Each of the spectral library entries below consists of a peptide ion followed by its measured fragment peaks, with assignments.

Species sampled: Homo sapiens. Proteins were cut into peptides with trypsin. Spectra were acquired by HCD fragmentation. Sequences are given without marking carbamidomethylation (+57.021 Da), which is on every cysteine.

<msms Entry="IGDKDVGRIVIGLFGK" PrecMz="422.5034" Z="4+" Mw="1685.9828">
<mass_to_charge>101.072 107.049 110.072 119.049 120.081 122.234 127.050 129.102 130.050 130.086 136.075 137.115 143.118 145.060 147.077 147.113 148.048 171.112 181.137 183.150 186.124 187.107 199.181 201.123 204.134 209.092 218.460 223.108 226.118 227.175 244.166 261.159 351.203 364.687 407.232 416.180 456.768 457.264 463.774 470.761 477.771 506.971 513.312 519.636 521.308 525.303 525.644 527.304 530.330 579.870 617.399 634.397 637.384 730.459 841.449 937.486 1509.283</mass_to_charge>
<ab>435 311 324 413 9999 295 621 9462 464 2418 430 440 1627 384 413 3093 329 624 387 322 1328 1295 2783 410 5620 473 388 360 586 627 3020 565 3769 391 489 346 628 511 1551 410 663 416 2329 695 2873 1373 658 2367 1966 1681 1957 597 2541 518 514 348 486</ab>
<annotation>"" "" "" "" "Imm-F" "" "" "y1-H2O+" "" "y1-NH3+" "" "" "a2+" "" "" "y1+" "" "b2+" "" "" "y2-H2O+" "y2-NH3+" "" "" "y2+" "" "" "" "" "" "" "y5++" "y3+" "" "" "int GDKD" "" "" "" "" "b9++" "" "" "" "y5+" "y15+++" "" "b10++" "y10++" "y11++" "" "y6+" "y12++" "" "b8+" "" ""</annotation>
</msms>
Probability: 99%

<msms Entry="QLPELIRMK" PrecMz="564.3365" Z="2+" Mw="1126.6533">
<mass_to_charge>101.072 102.056 110.072 120.081 129.066 129.103 130.087 136.076 141.066 143.118 147.113 152.108 157.134 167.020 169.134 171.113 171.150 173.129 183.114 187.108 196.145 197.129 199.108 199.145 199.181 201.124 213.088 214.156 215.140 223.046 224.140 225.043 225.123 227.103 227.176 229.119 242.150 270.183 278.154 322.177 340.187 379.716 425.753 434.257 435.255 443.764 532.332 547.340 555.333 555.826 557.351 609.372 660.425 686.395 758.297 758.424 771.445 789.466 823.389 858.365 869.497 886.520 927.401 928.400</mass_to_charge>
<ab>336 376 398 933 874 1043 954 671 655 536 1561 242 325 889 740 309 2174 286 270 131 3156 3928 1046 913 630 773 331 6616 407 843 2048 234 702 1817 145 283 1747 140 132 246 657 367 402 613 282 6962 201 1086 1196 1998 224 368 2075 298 200 1105 233 1265 248 218 462 9999 249 1166</ab>
<annotation>"a1+" "Imm-E" "" "" "" "y1-H2O+" "y1-NH3+" "" "" "" "y1+" "" "" "" "" "" "" "" "" "" "" "" "int PE-CO" "" "int LI-CO" "" "" "a2+" "" "" "b2-H2O+" "" "b2-NH3+" "int PE" "int LI" "" "b2+" "" "y2+" "b3-NH3+" "int LPE" "" "" "y3+" "y7-NH3++" "y7++" "" "y4+" "p-H2O++" "p-NH3++" "" "int PELIR" "y5+" "" "" "" "" "y6+" "" "" "y7-NH3+" "y7+" "" ""</annotation>
</msms>
Probability: 99%